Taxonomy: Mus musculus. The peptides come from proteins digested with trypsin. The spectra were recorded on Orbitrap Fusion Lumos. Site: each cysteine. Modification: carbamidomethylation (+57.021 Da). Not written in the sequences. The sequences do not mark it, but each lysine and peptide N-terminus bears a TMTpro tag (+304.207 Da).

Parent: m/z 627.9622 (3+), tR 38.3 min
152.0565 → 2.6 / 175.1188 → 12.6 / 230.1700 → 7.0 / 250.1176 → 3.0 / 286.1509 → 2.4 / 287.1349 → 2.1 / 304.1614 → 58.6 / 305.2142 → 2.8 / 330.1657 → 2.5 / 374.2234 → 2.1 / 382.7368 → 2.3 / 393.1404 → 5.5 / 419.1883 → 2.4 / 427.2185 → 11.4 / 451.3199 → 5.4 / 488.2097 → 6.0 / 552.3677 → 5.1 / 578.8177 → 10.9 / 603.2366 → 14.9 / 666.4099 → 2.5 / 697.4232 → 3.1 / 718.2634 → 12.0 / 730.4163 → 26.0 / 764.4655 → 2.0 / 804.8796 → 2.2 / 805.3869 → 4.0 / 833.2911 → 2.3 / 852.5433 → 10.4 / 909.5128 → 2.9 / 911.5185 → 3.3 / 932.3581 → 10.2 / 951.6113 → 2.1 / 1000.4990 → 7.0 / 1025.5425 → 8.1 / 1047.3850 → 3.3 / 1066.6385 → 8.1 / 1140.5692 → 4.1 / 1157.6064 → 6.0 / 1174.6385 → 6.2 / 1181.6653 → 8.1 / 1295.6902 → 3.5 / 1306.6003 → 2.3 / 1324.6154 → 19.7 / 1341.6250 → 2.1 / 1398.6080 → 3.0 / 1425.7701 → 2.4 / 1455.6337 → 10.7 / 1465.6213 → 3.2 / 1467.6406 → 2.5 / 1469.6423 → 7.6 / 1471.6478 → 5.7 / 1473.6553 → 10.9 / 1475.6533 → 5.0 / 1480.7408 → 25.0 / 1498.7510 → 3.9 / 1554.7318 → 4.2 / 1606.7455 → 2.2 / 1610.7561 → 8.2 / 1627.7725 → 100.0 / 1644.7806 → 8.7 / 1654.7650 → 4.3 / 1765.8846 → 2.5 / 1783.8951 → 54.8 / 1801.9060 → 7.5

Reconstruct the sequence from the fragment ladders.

Precursor (3+) at m/z 627.9622: neutral mass 1880.865 Da.

y ions in order from the C-terminus, measured from water plus a proton (19.018):
y1 175.1188: +156.1010 = R
y2 304.1614: +129.0426 = E
y3 419.1883: +115.0269 = D
Delta mass, final y ion to intact peptide (MH+): 1462.68 = an unassigned stretch

Reading the b ions from the N-terminus, with a proton (1.007) as the start:
b2 852.5433: +851.5360 = a gap that fits D + K(+304.21), after taking off the terminal +304.21 (order open)
b3 951.6113: +99.0680 = V
b4 1066.6385: +115.0272 = D
b5 1181.6653: +115.0268 = D

From b 1181.6653, y 419.1883 and the neutral mass: 282.03 = an unassigned stretch

Partial sequence: <gap 851.5360>VDD<gap 282.03>DER.

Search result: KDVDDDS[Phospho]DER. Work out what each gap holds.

Gap 851.5360 -> [TMTpro]-K[TMTpro]D (851.536)
Gap 282.03 -> DS[Phospho] (282.025)
Its calculated mass is 1880.865 Da, and the precursor gives 1880.865.

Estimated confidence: 99%
Peak identities:
| m/z | ion |
|---|---|
| 304.1614 | y2 |
| 1480.7408 | b8-H3PO4 |
| 603.2366 | y5-H3PO4 |
| 175.1188 | y1 |
| 718.2634 | y6-H3PO4 |
| 852.5433 | b2 |
| 932.3581 | y8-H3PO4 |
| 1066.6385 | b4 |
| 1181.6653 | b5 |
| 488.2097 | y4-H3PO4 |
| 1047.3850 | y9-H3PO4 |
| 305.2142 | tag ion |
| 419.1883 | y3 |
| 286.1509 | y2-H2O |
| 833.2911 | y7-H3PO4 |
| 287.1349 | y2-NH3 |
| 951.6113 | b3 |